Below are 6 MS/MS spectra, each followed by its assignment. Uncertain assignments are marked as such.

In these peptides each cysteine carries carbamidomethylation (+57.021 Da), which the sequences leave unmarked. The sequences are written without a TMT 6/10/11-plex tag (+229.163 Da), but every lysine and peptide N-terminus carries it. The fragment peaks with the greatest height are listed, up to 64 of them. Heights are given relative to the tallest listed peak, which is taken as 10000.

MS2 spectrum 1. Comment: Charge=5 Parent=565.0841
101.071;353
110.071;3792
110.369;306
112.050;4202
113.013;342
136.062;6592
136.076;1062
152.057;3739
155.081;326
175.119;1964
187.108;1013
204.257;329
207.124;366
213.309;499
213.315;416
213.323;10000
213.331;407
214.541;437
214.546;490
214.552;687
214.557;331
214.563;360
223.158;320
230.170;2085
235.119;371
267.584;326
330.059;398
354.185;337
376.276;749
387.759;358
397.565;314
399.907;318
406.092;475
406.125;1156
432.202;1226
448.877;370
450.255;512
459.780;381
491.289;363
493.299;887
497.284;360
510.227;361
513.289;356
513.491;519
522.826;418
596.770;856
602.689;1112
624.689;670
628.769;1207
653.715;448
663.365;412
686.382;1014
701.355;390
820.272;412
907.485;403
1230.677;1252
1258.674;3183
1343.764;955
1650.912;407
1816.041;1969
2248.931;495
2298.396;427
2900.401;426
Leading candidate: TVTIENHPHLPPPPM(ox)CSVHPCR (confidence 60%)
Peak annotations: y1 175.119, y3 432.202, y10²⁺ 628.769, b9 1258.674, b10²⁺ 686.382, y10-CH4SO²⁺ 596.770, a9 1230.677, imm H 110.071, tag ion 230.170

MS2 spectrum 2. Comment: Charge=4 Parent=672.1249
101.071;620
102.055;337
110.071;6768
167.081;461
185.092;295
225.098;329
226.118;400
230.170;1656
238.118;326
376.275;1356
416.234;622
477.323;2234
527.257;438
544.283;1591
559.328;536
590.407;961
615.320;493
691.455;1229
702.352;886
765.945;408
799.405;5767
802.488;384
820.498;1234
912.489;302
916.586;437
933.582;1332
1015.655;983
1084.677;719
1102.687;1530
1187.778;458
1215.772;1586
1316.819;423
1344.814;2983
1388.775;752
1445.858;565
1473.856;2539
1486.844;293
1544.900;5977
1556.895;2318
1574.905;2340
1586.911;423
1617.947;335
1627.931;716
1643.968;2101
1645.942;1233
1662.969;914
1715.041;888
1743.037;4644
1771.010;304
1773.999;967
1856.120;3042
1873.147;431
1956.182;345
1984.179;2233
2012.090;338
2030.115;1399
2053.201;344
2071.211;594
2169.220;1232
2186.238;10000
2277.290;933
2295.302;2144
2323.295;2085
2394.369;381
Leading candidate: TLDKVSLEETAQLPSAPQGSR (confidence 99%)
Theoretical neutral mass: 2684.4751 Da | Intensity explained: 35% | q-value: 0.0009 | Protein: Partner of Y14 and mago (PYM1, Q9BRP8)
Peak annotations: y5 544.283, y6 615.320, y7 702.352, y8 799.405, y9 912.489, b3 559.328, b4 916.586, b5 1015.655, b6 1102.687, b7 1215.772, b8 1344.814, b9 1473.856, b10 1574.905, b11 1645.942, b12 1773.999, y5-NH3 527.257, b6-H2O 1084.677, b10-H2O 1556.895, b11-H2O 1627.931, a7 1187.778, a8 1316.819, a9 1445.858, a11 1617.947, imm Q 101.071, imm E 102.055, tag ion 230.170

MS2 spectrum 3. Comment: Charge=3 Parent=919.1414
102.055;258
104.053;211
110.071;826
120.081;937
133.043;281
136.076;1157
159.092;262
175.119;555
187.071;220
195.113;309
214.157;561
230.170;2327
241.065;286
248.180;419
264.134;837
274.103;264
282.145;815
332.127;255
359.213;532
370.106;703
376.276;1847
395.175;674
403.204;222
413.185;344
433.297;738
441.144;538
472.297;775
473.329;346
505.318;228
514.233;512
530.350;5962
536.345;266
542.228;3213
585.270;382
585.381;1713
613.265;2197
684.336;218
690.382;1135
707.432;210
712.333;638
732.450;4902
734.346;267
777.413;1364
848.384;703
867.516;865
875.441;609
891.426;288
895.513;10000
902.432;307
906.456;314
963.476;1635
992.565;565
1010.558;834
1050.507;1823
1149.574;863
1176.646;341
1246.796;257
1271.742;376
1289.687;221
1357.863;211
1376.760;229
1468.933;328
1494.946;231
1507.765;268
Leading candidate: ELLFYPPSMEAVVSGESCPGK (confidence 99%)
Theoretical neutral mass: 2754.4014 Da | Intensity explained: 80% | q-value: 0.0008
Peak annotations: y1 376.276, y2 433.297, y3 530.350, y4 690.382, y5 777.413, y6 906.456, y7 963.476, y8 1050.507, y9 1149.574, b1 359.213, b2 472.297, b3 585.381, b4 732.450, b5 895.513, b6 992.565, b8 1176.646, b11 1507.765, b9-H2O 1289.687, a5 867.516, GE internal 187.071, PP internal 195.113, PPS-H2O internal 264.134, SGE internal 274.103, PPS internal 282.145, MEA internal 332.127, PPSM internal 413.185, PPSME internal 542.228, PPSMEA internal 613.265, imm E 102.055, imm M 104.053, imm F 120.081, imm C(cam) 133.043, imm Y 136.076, tag ion 230.170

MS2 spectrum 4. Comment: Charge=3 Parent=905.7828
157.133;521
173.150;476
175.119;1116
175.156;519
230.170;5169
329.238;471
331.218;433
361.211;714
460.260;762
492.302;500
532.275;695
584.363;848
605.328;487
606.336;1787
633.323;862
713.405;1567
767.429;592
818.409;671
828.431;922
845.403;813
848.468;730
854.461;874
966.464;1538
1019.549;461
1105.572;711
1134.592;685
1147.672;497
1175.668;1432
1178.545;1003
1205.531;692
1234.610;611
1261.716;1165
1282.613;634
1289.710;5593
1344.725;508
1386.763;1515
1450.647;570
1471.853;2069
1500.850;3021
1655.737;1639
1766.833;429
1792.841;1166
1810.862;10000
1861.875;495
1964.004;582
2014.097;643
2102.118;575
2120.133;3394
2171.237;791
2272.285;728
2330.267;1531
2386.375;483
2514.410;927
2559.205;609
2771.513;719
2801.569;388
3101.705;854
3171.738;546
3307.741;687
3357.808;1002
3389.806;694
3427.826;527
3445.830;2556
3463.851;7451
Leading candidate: VYFQSPPGAAGEGPGGADDEGPVRR (confidence 90%)
Theoretical neutral mass: 2714.3251 Da | Intensity explained: 16% | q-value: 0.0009 | Protein: Protein phosphatase 1 regulatory subunit 14B (PPP1R14B, Q96C90)
Peak annotations: y1 175.119, y2 331.218, y5 584.363, y6 713.405, y7 828.431, y13 1282.613, y20 1861.875, b1 329.238, b2 492.302, b4 767.429, b5 854.461, tag ion 230.170

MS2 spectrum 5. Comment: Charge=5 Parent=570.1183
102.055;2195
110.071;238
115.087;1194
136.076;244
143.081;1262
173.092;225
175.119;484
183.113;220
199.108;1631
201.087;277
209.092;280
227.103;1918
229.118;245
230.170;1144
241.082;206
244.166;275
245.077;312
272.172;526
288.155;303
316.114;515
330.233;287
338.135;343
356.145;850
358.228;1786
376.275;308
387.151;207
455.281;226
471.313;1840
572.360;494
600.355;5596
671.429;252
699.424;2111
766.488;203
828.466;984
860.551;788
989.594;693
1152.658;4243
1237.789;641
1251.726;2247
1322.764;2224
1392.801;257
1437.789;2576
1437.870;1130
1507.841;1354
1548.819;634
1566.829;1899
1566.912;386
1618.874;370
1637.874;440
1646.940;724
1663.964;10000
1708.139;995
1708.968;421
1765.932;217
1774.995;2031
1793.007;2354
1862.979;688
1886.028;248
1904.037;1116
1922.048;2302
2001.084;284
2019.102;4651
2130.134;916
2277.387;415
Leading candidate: QLEVEPEEPEAENKHKPR (confidence 99%)
Theoretical neutral mass: 2845.5543 Da | Intensity explained: 66% | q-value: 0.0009 | Protein: Lon protease homolog, mitochondrial (LONP1, P36776)
Peak annotations: y1 175.119, y2 272.172, y4 766.488, y6 1237.789, y8 1437.870, y9 1566.912, y10 1663.964, y11 1793.007, y12 1922.048, y13 2019.102, b1 358.228, b2 471.313, b3 600.355, b4 699.424, b5 828.466, y10-NH3 1646.940, y11-H2O 1774.995, y12-H2O 1904.037, y13-H2O 2001.084, y14-H2O 2130.134, a1 330.233, a3 572.360, a4 671.429, EA-CO internal 173.092, EP-CO internal 199.108, EA internal 201.087, EP-H2O internal 209.092, EP internal 227.103, EV internal 229.118, EPE-H2O internal 338.135, EPE internal 356.145, imm E 102.055, imm H 110.071, tag ion 230.170

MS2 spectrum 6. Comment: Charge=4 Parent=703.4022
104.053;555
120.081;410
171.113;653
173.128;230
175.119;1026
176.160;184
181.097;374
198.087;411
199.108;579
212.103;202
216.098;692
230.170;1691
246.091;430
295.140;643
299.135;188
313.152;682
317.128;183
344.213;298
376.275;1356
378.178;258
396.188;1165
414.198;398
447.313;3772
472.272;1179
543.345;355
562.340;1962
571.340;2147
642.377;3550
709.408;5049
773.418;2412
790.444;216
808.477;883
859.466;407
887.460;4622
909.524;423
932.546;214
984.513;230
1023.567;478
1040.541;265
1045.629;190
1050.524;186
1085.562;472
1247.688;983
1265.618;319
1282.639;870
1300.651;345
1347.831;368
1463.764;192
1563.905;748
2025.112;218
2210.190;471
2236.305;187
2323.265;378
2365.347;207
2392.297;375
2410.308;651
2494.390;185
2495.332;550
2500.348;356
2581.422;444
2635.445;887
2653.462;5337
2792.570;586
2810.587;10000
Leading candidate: SEEKISDSEGFKANLSLLR (confidence 90%)
Theoretical neutral mass: 2809.5794 Da | Intensity explained: 28% | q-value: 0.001 | Protein: Splicing factor, proline- and glutamine-rich (SFPQ, P23246)
Peak annotations: y1 175.119, y10 1347.831, y12 1563.905, y16 2236.305, y17 2365.347, y18 2494.390, b4 932.546, b5 1045.629, b7 1247.688, b9 1463.764, b12 2025.112, b14 2210.190, b15 2323.265, b16 2410.308, b16-H2O 2392.297, precursor 2810.587, imm F 120.081, tag ion 230.170

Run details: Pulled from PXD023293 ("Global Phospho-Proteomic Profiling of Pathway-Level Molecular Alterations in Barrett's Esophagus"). The origin of the sample is Homo sapiens. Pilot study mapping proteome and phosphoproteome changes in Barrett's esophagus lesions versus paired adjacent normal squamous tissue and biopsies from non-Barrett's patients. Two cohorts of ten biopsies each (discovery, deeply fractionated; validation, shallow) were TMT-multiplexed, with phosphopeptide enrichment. The digest was prepared with trypsin. For these measurements the instrument was Q Exactive HF-X. Multiply charged fragments may be listed at their singly charged m/z, since the data were charge-deconvoluted.